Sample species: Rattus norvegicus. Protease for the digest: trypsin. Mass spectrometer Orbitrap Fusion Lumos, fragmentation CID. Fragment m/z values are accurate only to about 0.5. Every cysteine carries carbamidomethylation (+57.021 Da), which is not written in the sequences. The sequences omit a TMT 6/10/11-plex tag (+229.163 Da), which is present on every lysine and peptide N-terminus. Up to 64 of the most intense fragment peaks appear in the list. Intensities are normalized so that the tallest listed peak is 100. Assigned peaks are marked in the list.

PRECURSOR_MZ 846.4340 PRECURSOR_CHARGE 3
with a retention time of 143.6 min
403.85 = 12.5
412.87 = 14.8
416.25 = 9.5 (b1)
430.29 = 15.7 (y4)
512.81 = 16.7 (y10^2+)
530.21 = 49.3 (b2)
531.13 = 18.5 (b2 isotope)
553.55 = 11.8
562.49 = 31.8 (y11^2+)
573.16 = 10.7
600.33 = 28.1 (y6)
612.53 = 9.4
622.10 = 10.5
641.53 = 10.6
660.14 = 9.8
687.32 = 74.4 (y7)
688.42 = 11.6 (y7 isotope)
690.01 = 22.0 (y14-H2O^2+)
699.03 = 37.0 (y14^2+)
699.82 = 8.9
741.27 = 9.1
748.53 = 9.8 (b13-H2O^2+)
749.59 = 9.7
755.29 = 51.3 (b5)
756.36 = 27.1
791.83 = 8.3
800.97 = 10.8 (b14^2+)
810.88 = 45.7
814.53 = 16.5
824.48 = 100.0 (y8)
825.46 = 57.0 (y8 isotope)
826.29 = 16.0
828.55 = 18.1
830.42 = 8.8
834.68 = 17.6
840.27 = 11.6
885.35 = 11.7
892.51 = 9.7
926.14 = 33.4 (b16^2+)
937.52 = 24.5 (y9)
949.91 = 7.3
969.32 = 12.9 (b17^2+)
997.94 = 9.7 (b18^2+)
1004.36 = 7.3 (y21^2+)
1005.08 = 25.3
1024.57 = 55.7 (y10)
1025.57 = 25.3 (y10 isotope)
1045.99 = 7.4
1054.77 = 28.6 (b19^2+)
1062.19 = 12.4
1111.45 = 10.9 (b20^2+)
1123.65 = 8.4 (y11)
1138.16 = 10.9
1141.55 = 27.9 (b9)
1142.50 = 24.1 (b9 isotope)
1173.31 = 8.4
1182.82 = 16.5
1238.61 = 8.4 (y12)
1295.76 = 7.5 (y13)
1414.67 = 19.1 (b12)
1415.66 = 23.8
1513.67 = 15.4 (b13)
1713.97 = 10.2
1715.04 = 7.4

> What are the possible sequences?
WNPGASPSDTGDVSIHSGIIAAR
Certainty: near certain, 99%

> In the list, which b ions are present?
b1, b2, b5, b9, b12, b13, b14, b16, b17, b18, b19 and b20.

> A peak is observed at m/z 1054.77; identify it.
The peak at m/z 1054.77 is assigned to b19^2+, which represents the first 19 residues (WNPGASPSDTGDVSIHSGI), charge 2+.

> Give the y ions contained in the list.
y4, y6, y7, y8, y9, y10, y11, y12, y13, y14 and y21.

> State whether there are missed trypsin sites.
Missed sites: 0.